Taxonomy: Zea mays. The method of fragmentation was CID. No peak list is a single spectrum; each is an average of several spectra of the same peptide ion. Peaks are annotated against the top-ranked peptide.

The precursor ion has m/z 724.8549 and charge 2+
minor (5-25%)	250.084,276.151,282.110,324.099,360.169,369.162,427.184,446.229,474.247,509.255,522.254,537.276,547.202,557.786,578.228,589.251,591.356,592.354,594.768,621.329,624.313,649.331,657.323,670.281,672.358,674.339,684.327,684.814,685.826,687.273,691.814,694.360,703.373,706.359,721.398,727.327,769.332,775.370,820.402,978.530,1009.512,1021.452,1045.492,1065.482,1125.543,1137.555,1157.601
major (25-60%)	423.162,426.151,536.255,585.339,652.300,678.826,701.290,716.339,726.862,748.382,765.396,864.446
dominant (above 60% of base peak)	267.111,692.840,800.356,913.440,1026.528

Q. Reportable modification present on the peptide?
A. Yes, it has oxidation on M1 and carbamidomethylation on C8.

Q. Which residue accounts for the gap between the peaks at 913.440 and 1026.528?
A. Between the peaks lies a gap of 113.088, matching leucine or isoleucine (L/I), for which the residue mass is 113.084.

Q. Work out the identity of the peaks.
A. y2 (276.151), y5 (701.290), y6 (800.356), y7 (913.440), y8 (1026.528), b3 (423.162), b4 (536.255), b5 (649.331), b6 (748.382), b8 (1045.492), y4-NH3 (547.202), y8-NH3 (1009.512), y9-NH3 (1137.555), a2 (267.111), a5 (621.329), p-CH4SO^2 (692.840), p-NH3^2 (716.339), internal-HC[Carbamidomethyl]Q (426.151)

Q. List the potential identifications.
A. M[Oxidation]FQILVHC[Carbamidomethyl]QEK (confident, 99%)